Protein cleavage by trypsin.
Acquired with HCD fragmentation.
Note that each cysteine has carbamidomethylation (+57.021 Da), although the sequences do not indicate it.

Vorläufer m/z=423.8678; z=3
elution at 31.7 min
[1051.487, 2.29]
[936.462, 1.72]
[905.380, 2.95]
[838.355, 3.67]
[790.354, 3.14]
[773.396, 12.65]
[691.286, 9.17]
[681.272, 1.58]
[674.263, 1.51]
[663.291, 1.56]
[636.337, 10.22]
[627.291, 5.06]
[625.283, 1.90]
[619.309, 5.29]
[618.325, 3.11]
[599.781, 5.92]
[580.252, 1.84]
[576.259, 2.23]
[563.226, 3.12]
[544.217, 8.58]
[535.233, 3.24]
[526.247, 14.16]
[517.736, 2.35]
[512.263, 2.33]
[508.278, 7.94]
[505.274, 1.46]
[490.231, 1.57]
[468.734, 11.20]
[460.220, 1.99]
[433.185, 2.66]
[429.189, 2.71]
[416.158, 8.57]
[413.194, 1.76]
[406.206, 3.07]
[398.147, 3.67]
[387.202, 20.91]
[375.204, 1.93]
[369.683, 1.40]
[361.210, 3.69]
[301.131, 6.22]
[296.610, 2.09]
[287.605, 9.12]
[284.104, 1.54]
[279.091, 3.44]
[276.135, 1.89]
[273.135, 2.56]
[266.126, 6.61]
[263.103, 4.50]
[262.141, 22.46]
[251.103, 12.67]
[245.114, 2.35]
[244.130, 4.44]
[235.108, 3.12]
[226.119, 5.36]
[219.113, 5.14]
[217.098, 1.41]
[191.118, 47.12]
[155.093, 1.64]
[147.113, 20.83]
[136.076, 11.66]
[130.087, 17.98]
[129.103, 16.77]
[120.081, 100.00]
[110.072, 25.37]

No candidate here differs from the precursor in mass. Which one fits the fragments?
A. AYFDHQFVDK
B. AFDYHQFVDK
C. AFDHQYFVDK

Option B. The b and y ions that match come to 9 for A, 13 for B and 10 for C.

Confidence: 99%
Assigned peaks: 147.113 -> y1, 262.141 -> y2, 361.210 -> y3, 508.278 -> y4, 636.337 -> y5, 773.396 -> y6, 387.202 -> y6²⁺, 936.462 -> y7, 468.734 -> y7²⁺, 1051.487 -> y8, 526.247 -> y8²⁺, 599.781 -> y9²⁺, 219.113 -> b2, 129.103 -> y1-H2O, 130.087 -> y1-NH3, 244.130 -> y2-H2O, 245.114 -> y2-NH3, 618.325 -> y5-H2O, 619.309 -> y5-NH3, 460.220 -> y7-NH3²⁺, 517.736 -> y8-NH3²⁺, 191.118 -> a2, 235.108 -> int. FD-CO, 263.103 -> int. FD, 266.126 -> int. HQ, 273.135 -> int. YH-CO, 276.135 -> int. QF, 301.131 -> int. YH, 375.204 -> int. QFV, 413.194 -> int. HQF, 416.158 -> int. DYH, 429.189 -> int. YHQ, 490.231 -> int. QFVD, 512.263 -> int. HQFV, 544.217 -> int. DYHQ, 563.226 -> int. FDYH, 576.259 -> int. YHQF, 110.072 -> immonium H, 120.081 -> immonium F, 136.076 -> immonium Y